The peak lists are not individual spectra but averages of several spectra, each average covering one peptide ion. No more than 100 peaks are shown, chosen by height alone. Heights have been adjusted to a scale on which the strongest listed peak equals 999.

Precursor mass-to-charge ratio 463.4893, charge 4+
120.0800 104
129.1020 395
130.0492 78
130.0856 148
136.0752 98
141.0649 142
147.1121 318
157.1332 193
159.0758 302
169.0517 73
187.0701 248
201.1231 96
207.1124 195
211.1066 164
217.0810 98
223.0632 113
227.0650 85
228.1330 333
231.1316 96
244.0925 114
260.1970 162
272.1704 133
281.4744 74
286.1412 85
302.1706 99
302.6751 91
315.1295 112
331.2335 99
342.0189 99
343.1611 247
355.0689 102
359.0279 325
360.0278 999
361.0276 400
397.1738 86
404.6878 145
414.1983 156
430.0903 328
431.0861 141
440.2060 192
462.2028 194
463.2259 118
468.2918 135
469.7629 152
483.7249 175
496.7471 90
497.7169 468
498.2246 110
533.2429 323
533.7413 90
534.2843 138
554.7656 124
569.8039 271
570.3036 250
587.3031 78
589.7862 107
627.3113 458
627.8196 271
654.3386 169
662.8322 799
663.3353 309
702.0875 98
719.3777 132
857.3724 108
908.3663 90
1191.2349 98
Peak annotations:
147.1121	y1
260.1970	y2
331.2335	y3
468.2918	y4
469.7629	y8++
534.2843	y9++
569.8039	y10++
627.3113	y11++
662.8322	y12++
719.3777	y13++
228.1330	b2
343.1611	b3
414.1983	b4
129.1020	y1-H2O
130.0856	y1-NH3
211.1066	b2-NH3
397.1738	b4-NH3
315.1295	internal QDA
570.3036	y10++ iso1
627.8196	y11++ iso1
663.3353	y12++ iso1
Proposed sequence: VQDAIADAEQRGEHALK - 0.99
Mods: none; Chemical formula: C77H127N25O28; Calculated mass: 1849.9282 Da; Explained intensity: 40%; Source protein: Keratin, type II cytoskeletal 2 epidermal (KRT2, P35908); Position in protein: 420-436

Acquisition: The analysed material came from Homo sapiens. Tandem mass spectra were obtained by HCD.